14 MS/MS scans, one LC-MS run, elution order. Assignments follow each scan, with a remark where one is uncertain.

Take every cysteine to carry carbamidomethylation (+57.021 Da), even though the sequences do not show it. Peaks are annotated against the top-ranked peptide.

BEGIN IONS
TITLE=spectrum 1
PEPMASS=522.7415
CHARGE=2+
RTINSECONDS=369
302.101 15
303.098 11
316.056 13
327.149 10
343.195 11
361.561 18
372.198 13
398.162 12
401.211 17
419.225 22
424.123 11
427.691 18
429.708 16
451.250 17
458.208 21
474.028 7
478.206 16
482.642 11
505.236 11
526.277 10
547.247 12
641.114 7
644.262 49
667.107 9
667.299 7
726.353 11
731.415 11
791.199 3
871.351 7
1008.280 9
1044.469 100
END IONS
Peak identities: [(401.211, "y3"), (372.198, "y6²⁺"), (429.708, "y7²⁺"), (302.101, "b3"), (644.262, "b6"), (726.353, "y6-NH3"), (478.206, "y8-H2O²⁺"), (1044.469, "prec")]
Peptide candidates:
1. ADDARDPER (prob. 0.90)
Precursor neutral mass: 1043.468 Da | Order taken from the database: A1-D2, A4-D6, P7-R9

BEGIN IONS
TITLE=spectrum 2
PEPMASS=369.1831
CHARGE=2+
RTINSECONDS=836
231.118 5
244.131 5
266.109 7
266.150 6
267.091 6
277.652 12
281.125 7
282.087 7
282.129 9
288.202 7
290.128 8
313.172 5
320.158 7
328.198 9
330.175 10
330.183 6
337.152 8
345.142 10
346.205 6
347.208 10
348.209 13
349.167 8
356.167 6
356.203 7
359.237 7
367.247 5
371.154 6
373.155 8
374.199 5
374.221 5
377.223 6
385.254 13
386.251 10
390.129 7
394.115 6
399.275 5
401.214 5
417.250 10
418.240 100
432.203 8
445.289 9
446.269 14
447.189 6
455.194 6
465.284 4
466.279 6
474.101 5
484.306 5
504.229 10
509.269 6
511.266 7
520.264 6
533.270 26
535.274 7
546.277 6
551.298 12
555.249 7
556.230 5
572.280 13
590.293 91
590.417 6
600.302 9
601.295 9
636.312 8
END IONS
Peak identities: [(347.208, "y3"), (418.240, "y4"), (533.270, "y5"), (590.293, "y6"), (330.175, "y3-NH3"), (401.214, "y4-NH3"), (572.280, "y6-H2O"), (373.155, "b4-H2O"), (244.131, "internal ATA"), (345.142, "internal GDAT")]
Peptide candidates:
1. FGDATAR (prob. 0.95)
Precursor neutral mass: 736.352 Da | Order taken from the database: T5-R7

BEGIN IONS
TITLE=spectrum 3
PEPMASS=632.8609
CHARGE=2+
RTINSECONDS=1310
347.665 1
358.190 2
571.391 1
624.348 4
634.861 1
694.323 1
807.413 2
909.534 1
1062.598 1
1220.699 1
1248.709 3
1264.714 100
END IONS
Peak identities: [(571.391, "y5"), (694.323, "b6"), (347.665, "b6²⁺"), (807.413, "b7"), (624.348, "prec-NH3²⁺"), (1264.714, "prec")]
Peptide candidates:
1. RAEHAELIAVR (prob. 0.60)
Precursor neutral mass: 1263.707 Da

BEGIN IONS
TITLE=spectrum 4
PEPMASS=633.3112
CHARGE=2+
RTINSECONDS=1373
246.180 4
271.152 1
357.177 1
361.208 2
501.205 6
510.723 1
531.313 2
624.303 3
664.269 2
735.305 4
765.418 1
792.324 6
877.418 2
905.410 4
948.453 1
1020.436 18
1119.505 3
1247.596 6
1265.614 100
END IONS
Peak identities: [(246.180, "y2"), (361.208, "y3"), (531.313, "y5"), (765.418, "y7"), (271.152, "b2"), (501.205, "b4"), (664.269, "b5"), (735.305, "b6"), (792.324, "b7"), (905.410, "b8"), (1020.436, "b9"), (510.723, "b9²⁺"), (1119.505, "b10"), (877.418, "a8"), (624.303, "prec-H2O²⁺"), (1265.614, "prec"), (357.177, "internal AGLD")]
Peptide candidates:
1. NRDDYAGLDVK (prob. 0.99)
Precursor neutral mass: 1264.608 Da | Order taken from the database: N1-R2

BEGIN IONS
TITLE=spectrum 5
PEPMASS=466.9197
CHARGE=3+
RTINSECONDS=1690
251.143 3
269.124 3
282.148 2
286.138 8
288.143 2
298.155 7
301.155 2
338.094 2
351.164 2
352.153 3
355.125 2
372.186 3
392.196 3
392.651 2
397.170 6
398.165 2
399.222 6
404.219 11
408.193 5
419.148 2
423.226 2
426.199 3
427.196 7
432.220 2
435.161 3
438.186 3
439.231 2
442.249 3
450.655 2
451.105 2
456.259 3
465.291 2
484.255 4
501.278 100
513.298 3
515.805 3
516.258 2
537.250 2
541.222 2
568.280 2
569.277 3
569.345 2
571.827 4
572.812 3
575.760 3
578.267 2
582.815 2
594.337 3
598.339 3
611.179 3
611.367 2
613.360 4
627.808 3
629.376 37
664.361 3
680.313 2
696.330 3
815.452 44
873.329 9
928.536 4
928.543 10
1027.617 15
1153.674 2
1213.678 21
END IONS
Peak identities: [(404.219, "y4"), (501.278, "y5"), (251.143, "y5²⁺"), (629.376, "y6"), (815.452, "y7"), (928.536, "y8"), (1027.617, "y9"), (571.827, "y10²⁺"), (1213.678, "y11"), (484.255, "y5-NH3"), (611.367, "y6-H2O"), (399.222, "y7-H2O²⁺"), (456.259, "y8-NH3²⁺"), (598.339, "y11-H2O²⁺"), (355.125, "b4-NH3")]
Peptide candidates:
1. GQADVLWKPGATR (prob. 0.99)
Precursor neutral mass: 1397.737 Da | Order taken from the database: G1-Q2, G10-R13

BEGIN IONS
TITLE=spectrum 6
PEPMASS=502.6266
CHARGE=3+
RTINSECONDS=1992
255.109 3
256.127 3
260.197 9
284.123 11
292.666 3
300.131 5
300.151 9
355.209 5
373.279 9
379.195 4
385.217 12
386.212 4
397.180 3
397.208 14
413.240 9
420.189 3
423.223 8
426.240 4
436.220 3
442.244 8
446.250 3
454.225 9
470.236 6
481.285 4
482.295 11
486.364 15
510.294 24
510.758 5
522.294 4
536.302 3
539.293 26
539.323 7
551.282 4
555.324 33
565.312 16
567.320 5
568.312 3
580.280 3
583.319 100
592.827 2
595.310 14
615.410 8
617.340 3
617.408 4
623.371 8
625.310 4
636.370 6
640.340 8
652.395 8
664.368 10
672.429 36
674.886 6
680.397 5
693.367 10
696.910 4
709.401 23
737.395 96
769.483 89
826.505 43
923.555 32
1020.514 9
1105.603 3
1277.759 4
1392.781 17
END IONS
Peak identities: [(260.197, "y2"), (373.279, "y3"), (486.364, "y4"), (615.410, "y5"), (672.429, "y6"), (769.483, "y7"), (826.505, "y8"), (923.555, "y9"), (1277.759, "y12"), (1392.781, "y13"), (385.217, "b3"), (583.319, "b5"), (737.395, "b7"), (1020.514, "b10"), (510.758, "b10²⁺"), (565.312, "b5-H2O"), (555.324, "a5"), (709.401, "a7"), (256.127, "internal TPG"), (284.123, "internal PGE"), (355.209, "internal RPT"), (397.208, "internal PGEI"), (413.240, "internal GEIL"), (470.236, "internal DRPT"), (510.294, "internal PGEIL"), (551.282, "internal PGPGEI")]
Peptide candidates:
1. LDRPTPGPGEILIK (prob. 0.99)
Precursor neutral mass: 1504.858 Da | Order taken from the database: P4-T5, I13-K14

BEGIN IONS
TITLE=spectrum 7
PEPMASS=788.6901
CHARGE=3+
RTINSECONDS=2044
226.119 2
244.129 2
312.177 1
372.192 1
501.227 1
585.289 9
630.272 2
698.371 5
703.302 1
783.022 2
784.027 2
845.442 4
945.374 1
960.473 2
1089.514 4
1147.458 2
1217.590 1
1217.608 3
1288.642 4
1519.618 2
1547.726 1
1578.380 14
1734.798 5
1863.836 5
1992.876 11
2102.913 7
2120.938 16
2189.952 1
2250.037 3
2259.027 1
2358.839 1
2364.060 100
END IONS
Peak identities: [(312.177, "y2"), (585.289, "y4"), (698.371, "y5"), (845.442, "y6"), (960.473, "y7"), (1089.514, "y8"), (1217.608, "y9"), (1288.642, "y10"), (1734.798, "y14"), (1863.836, "y15"), (1992.876, "y16"), (2120.938, "y17"), (244.129, "b2"), (372.192, "b3"), (501.227, "b4"), (630.272, "b5"), (945.374, "b8"), (1147.458, "b10"), (1519.618, "b13"), (2189.952, "b18"), (2102.913, "y17-H2O"), (226.119, "b2-H2O"), (783.022, "prec-NH3³⁺"), (2364.060, "prec")]
Peptide candidates:
1. DKQEEGEEMAKEDFLSWHR (prob. 0.99)
Precursor neutral mass: 2363.048 Da | Order taken from the database: D1-K2, G6-E8, S16-W17

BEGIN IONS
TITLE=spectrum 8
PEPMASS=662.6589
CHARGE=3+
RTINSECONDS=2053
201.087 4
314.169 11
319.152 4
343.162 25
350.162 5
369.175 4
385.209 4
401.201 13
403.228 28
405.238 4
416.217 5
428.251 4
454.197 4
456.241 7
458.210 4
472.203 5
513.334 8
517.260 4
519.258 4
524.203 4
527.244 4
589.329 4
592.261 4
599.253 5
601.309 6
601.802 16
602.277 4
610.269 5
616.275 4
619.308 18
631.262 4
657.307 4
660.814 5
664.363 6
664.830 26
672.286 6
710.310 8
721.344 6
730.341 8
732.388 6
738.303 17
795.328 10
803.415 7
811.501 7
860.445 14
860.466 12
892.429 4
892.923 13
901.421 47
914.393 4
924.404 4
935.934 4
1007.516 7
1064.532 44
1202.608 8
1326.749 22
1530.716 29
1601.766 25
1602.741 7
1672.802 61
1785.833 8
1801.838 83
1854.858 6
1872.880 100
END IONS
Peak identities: [(403.228, "y3"), (619.308, "y5"), (732.388, "y6"), (803.415, "y7"), (860.445, "y8"), (1007.516, "y9"), (1064.532, "y10"), (601.309, "y11²⁺"), (730.341, "y13²⁺"), (1530.716, "y14"), (1601.766, "y15"), (1672.802, "y16"), (1801.838, "y17"), (901.421, "y17²⁺"), (1872.880, "y18"), (314.169, "b3"), (385.209, "b4"), (456.241, "b5"), (592.261, "b12²⁺"), (602.277, "y5-NH3"), (657.307, "y12-NH3²⁺"), (721.344, "y13-H2O²⁺"), (892.429, "y17-H2O²⁺"), (892.923, "y17-NH3²⁺"), (1854.858, "y18-H2O"), (428.251, "a5"), (201.087, "internal AE"), (343.162, "internal AEAA"), (401.201, "internal ALTD")]
Peptide candidates:
1. IAEAAAEEHGFGALTDVER (prob. 0.99)
Precursor neutral mass: 1984.955 Da | Order taken from the database: T15-D16, V17-R19

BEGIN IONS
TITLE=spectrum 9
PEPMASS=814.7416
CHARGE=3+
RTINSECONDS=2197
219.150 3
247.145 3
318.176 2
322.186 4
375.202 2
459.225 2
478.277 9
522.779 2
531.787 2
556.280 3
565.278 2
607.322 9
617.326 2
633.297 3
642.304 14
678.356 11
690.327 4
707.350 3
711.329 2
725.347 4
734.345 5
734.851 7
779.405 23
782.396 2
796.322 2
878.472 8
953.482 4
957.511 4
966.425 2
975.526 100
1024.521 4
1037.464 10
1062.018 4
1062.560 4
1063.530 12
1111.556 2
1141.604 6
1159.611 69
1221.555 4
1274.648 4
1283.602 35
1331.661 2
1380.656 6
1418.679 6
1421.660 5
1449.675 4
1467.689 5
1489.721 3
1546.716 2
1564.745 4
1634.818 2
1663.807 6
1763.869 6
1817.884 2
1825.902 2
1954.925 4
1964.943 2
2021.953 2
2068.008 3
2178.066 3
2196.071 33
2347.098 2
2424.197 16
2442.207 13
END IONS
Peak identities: [(322.186, "y2"), (478.277, "y4"), (607.322, "y5"), (678.356, "y6"), (779.405, "y7"), (878.472, "y8"), (975.526, "y9"), (1062.560, "y10"), (531.787, "y10²⁺"), (1159.611, "y11"), (1274.648, "y12"), (1331.661, "y13"), (1418.679, "y14"), (1489.721, "y15"), (1825.902, "y19"), (1954.925, "y20"), (2068.008, "y21"), (2196.071, "y23"), (247.145, "b2"), (318.176, "b3"), (375.202, "b4"), (617.326, "b6"), (953.482, "b10"), (1024.521, "b11"), (1111.556, "b12"), (556.280, "b12²⁺"), (1283.602, "b14"), (642.304, "b14²⁺"), (1380.656, "b15"), (1467.689, "b16"), (734.345, "b16²⁺"), (1564.745, "b17"), (1663.807, "b18"), (1964.943, "b21"), (2021.953, "b22"), (957.511, "y9-H2O"), (522.779, "y10-H2O²⁺"), (1141.604, "y11-H2O"), (2178.066, "y23-H2O"), (633.297, "b14-H2O²⁺"), (1449.675, "b16-H2O"), (725.347, "b16-H2O²⁺"), (1546.716, "b17-H2O"), (1817.884, "b20-H2O"), (219.150, "a2"), (2442.207, "prec"), (734.851, "b16²⁺ iso1")]
Peptide candidates:
1. FVAGLEGHAAASGDPSPVTAEGVFR (prob. 0.99)
Precursor neutral mass: 2441.203 Da | Order taken from the database: F1-V2, G7-A10, F24-R25

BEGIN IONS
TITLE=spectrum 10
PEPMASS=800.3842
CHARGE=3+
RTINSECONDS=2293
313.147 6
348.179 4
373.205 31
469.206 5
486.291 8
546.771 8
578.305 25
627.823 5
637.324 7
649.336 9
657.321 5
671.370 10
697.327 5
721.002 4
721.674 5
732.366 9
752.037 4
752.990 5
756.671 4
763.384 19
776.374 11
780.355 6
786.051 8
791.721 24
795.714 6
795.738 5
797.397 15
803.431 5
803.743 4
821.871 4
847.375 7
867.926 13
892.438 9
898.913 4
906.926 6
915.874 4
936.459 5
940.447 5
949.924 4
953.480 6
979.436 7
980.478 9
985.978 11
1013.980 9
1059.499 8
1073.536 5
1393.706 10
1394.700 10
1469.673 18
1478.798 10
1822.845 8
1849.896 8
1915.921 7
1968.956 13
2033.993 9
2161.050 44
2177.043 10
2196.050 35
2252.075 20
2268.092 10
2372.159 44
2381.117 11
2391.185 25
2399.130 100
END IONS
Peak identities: [(373.205, "y3"), (486.291, "y4"), (671.370, "y6"), (1059.499, "y9"), (1968.956, "y17"), (2252.075, "y20"), (1469.673, "b13"), (1013.980, "b18²⁺"), (1849.896, "y16-H2O"), (2177.043, "y19-H2O"), (2399.130, "prec")]
Peptide candidates:
1. FGPETIIHGDCIEQMNALPEK (prob. 0.90)
Precursor neutral mass: 2398.131 Da | Order taken from the database: G2-E4, T5-I12, Q14-M15, N16-A17, P19-K21

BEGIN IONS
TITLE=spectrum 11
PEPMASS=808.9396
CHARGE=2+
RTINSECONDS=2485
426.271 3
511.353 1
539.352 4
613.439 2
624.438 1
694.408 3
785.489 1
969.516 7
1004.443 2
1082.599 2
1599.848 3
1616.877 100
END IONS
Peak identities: [(613.439, "y5"), (785.489, "y7"), (694.408, "y12²⁺"), (1004.443, "b9"), (1616.877, "prec")]
Peptide candidates:
1. NDREFAVGDILVLR (prob. 0.60)
Precursor neutral mass: 1615.865 Da

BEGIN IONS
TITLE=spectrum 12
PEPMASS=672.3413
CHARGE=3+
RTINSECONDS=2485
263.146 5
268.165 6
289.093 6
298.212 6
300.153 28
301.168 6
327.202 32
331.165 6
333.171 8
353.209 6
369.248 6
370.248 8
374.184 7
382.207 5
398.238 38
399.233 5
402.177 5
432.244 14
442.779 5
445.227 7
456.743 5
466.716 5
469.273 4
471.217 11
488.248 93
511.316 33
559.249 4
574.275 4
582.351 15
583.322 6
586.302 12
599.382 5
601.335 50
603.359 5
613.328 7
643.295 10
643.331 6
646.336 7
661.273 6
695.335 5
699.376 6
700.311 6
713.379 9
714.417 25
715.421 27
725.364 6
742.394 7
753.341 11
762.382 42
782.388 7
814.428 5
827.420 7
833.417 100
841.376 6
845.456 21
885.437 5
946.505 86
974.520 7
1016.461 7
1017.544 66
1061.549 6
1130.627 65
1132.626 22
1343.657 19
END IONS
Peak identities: [(488.248, "y4"), (601.335, "y5"), (301.168, "y5²⁺"), (714.417, "y6"), (845.456, "y7"), (300.153, "b3"), (827.420, "b8"), (471.217, "y4-NH3"), (583.322, "y5-H2O"), (586.302, "y11-NH3²⁺")]
Peptide candidates:
1. AIDVIDEAGASQMLLPESR (prob. 0.90)
Precursor neutral mass: 2014.002 Da | Order taken from the database: A1-D3, V4-A8, G9-Q12, P16-R19
Probable co-eluting peptide: NVLAIACGIVEGK [z=2] - b3 327.202, b4 398.238, y4 432.244, b7 742.394, y7 762.382, y8 833.417, y9 946.505, y10 1017.544, y11 1130.627

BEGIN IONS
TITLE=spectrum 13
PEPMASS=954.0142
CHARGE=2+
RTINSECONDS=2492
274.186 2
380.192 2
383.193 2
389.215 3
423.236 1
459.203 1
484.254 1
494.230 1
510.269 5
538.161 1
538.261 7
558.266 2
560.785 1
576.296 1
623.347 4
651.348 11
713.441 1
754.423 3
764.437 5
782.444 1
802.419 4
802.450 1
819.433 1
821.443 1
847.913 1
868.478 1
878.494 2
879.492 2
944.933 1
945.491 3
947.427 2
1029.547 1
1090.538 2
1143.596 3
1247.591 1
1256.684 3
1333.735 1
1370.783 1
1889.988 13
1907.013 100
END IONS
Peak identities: [(274.186, "y2"), (389.215, "y3"), (802.419, "y6"), (1029.547, "y8"), (1143.596, "y9"), (1256.684, "y10"), (538.261, "b5"), (651.348, "b6"), (764.437, "b7"), (558.266, "y4-NH3"), (383.193, "b4-H2O"), (510.269, "a5"), (945.491, "prec-NH3²⁺"), (1907.013, "prec"), (380.192, "internal EHL")]
Peptide candidates:
1. ATVEHLLNQVNLWDVR (prob. 0.90)
Precursor neutral mass: 1906.014 Da | Order taken from the database: A1-H5, Q9-V10, N11-W13, V15-R16

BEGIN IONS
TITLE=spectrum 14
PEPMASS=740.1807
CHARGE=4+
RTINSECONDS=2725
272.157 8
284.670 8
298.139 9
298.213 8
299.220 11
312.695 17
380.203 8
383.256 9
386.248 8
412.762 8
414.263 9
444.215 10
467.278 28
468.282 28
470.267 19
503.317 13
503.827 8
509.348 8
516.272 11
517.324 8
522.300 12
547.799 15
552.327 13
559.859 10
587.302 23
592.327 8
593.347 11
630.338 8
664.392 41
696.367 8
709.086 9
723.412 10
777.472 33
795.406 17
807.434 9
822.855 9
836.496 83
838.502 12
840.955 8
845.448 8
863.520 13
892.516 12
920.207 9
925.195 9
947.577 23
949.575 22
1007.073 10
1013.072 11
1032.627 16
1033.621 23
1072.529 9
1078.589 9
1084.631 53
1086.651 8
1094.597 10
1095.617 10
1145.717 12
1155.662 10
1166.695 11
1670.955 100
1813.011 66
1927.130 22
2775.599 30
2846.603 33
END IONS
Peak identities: [(664.392, "y6"), (777.472, "y7"), (947.577, "y9"), (1084.631, "y10"), (1155.662, "y11"), (1670.955, "y16"), (1813.011, "y18"), (1013.072, "y20²⁺"), (1166.695, "y23²⁺"), (925.195, "y27³⁺"), (470.267, "b5"), (723.412, "b7"), (836.496, "b8"), (467.278, "b9²⁺"), (1032.627, "b10"), (1145.717, "b11"), (272.157, "a3")]
Peptide candidates:
1. LADAVRPLPVLAASDVTLAHAVIPHALAR (prob. 0.99)
Precursor neutral mass: 2956.694 Da | Order taken from the database: L1-A2, D3-V5, S14-L18, A21-V22, P24-R29

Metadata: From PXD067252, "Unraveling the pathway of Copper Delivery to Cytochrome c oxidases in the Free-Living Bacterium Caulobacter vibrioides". The sample analysed here came from Caulobacter vibrioides NA1000. The sample: strain: NA1000; material: whole cells. The protease used was trypsin. Data acquired on timsTOF Pro.